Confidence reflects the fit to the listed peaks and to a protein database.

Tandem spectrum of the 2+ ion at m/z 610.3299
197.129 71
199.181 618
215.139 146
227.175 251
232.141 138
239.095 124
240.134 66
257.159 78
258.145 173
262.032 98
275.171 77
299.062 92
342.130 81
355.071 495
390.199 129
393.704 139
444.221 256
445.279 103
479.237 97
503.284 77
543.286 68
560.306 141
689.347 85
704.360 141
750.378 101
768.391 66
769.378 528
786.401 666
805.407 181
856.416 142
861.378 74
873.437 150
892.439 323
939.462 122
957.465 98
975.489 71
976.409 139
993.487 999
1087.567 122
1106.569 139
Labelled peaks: y3 +QDK = 390.199, y4 +I = 503.284, y6 +SN = 704.360, y7 +T = 805.407, y8 +S = 892.439, y9 +T = 993.487, y10 +L = 1106.569, b2 +IL = 227.175, a2 = 199.181
Assignment: ILTSTSNIQDK
Certainty: high
Also possible: ILTSTSNIDQK (very low)
Two adjacent residues could be the other way round.
Precursor mass error: -0.3 ppm | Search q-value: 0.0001 | Source protein: Phosphatidylinositol 4,5-bisphosphate-binding protein SLM1 (SLM1, P40485) | Taxon: Saccharomyces cerevisiae

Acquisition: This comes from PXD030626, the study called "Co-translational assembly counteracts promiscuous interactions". Species sampled: Saccharomyces cerevisiae. Protease for the digest: trypsin. Data acquired on Orbitrap Fusion Lumos. Peaks come from MaxQuant's processed lists, in which most multiply charged fragments are given as 1+.